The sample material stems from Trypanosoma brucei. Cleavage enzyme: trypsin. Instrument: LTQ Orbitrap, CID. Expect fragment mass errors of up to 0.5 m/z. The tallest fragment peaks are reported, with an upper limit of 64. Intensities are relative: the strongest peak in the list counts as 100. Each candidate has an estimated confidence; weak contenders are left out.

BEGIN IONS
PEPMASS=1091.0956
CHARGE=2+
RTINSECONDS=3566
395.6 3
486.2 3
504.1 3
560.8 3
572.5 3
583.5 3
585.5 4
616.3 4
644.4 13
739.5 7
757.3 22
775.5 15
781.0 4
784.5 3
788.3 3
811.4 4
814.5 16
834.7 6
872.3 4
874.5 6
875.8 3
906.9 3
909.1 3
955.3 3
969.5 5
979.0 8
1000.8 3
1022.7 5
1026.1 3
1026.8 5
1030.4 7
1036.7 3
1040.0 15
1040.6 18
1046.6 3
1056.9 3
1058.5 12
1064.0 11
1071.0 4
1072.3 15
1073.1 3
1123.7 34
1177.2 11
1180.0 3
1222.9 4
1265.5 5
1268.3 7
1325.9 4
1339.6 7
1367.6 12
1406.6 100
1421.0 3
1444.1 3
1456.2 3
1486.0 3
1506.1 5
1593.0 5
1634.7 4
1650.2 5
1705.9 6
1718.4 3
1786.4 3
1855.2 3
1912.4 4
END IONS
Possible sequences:
#1 VGDGFLSVPSVPIVPGLAVSDR: 99%
Formula: C99H161N25O30 | Calculated monoisotopic mass: 2180.1841 Da | Bond coverage: 8 of 21 | Protein's organism: Trypanosoma brucei | Neutral mass: 2180.177 Da
Labelled peaks: 757.3 b8-H2O, 775.5 b8, 814.5 y8, 872.3 b9, 1026.8 y10, 1040.6 b11-H2O, 1058.5 b11, 1123.7 y11, 1222.9 y12, 1367.6 b14, 1406.6 y14, 1506.1 y15, 1593.0 y16